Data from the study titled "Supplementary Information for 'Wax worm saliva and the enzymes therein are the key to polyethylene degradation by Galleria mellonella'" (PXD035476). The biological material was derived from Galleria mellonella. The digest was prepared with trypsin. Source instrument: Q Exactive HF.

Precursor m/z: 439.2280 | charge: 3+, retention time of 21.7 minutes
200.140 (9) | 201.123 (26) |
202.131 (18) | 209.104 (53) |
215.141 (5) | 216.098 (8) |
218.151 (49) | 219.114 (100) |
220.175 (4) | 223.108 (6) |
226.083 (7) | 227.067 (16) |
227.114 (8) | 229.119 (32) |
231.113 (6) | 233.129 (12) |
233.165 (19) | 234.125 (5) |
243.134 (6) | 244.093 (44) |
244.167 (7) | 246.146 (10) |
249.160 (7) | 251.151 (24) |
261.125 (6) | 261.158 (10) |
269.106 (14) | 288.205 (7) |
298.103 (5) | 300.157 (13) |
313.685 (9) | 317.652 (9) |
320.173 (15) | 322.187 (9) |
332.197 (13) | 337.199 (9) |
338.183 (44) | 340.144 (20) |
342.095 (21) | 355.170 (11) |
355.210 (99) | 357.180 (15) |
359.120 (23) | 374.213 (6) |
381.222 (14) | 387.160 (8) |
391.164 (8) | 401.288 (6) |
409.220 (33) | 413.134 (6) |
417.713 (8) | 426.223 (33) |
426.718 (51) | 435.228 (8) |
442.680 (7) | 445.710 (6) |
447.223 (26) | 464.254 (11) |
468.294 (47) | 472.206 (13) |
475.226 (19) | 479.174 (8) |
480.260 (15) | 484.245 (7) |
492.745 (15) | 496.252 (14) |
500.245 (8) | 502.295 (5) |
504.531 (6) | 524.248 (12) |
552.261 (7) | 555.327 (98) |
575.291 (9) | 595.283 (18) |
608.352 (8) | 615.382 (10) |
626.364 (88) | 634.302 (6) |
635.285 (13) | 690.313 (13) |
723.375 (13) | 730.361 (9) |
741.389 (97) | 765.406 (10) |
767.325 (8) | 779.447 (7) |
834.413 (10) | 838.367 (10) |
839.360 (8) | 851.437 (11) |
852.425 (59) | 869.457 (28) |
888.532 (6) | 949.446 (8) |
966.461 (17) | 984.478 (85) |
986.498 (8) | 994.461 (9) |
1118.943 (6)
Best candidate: FALDQDASLHAK
Probability: 0.99
Modifications: none; Chemical formula: C58H90N16O19; Mass error: +4.1 ppm; Share of listed intensity explained: 70%; Cleavages seen: 9 of 11; Protein's organism: Galleria mellonella; Precursor neutral mass: 1314.662 Da
Assigned peaks: y2 (218.151), y3 (355.210), y4 (468.294), y5 (555.327), y6 (626.364), y6^2+ (313.685), y7 (741.389), y8 (869.457), y8^2+ (435.228), y9 (984.478), y9^2+ (492.745), b2 (219.114), b3 (332.197), b4 (447.223), b5 (575.291), b6 (690.313), y2-H2O (200.140), y2-NH3 (201.123), y3-H2O (337.199), y3-NH3 (338.183), y6-H2O (608.352), y7-H2O (723.375), y8-H2O (851.437), y8-NH3 (852.425), y8-H2O^2+ (426.223), y8-NH3^2+ (426.718), y9-H2O (966.461), int. HA (209.104), int. DQ-CO (216.098), int. LD (229.119), int. DQ (244.093), int. LH (251.151), int. ALD (300.157), int. LHA (322.187), int. LDQ (357.180), int. DQD (359.120), int. ASLH (409.220), int. LDQD (472.206)